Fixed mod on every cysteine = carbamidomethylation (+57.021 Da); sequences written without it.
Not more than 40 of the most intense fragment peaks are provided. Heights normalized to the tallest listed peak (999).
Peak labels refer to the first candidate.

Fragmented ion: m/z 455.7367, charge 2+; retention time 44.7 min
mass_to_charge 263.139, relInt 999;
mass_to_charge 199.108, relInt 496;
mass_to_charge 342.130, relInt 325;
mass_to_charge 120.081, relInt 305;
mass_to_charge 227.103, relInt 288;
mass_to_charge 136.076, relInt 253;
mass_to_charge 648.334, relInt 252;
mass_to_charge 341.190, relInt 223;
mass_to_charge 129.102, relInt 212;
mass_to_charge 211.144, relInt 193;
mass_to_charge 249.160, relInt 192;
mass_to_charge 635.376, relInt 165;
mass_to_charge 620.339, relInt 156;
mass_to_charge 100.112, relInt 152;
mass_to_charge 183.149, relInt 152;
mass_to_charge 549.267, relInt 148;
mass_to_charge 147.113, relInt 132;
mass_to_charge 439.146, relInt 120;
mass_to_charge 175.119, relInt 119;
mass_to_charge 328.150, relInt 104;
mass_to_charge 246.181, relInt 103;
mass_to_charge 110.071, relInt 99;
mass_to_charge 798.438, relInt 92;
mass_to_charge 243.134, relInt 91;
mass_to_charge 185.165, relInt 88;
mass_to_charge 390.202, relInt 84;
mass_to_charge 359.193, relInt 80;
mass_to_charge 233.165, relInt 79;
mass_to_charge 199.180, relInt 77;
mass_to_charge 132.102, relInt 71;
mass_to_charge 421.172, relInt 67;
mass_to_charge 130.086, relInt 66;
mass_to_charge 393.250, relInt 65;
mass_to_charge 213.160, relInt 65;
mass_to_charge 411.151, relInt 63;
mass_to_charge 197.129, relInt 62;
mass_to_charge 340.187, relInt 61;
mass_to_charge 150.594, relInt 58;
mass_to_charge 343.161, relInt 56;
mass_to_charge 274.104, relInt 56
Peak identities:
120.081: F immonium
199.108: b2-NH3
263.139: y2
274.104: SDA internal
421.172: SDAF internal
549.267: b5
620.339: a6
648.334: b6
Ranking:
1) KSDAFVPF - 0.40
Neutral mass: 909.459 Da

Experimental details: Sample source (organism): Homo sapiens. For digestion, trypsin was used. MS2 spectra: HCD, acquired on Orbitrap Fusion Lumos.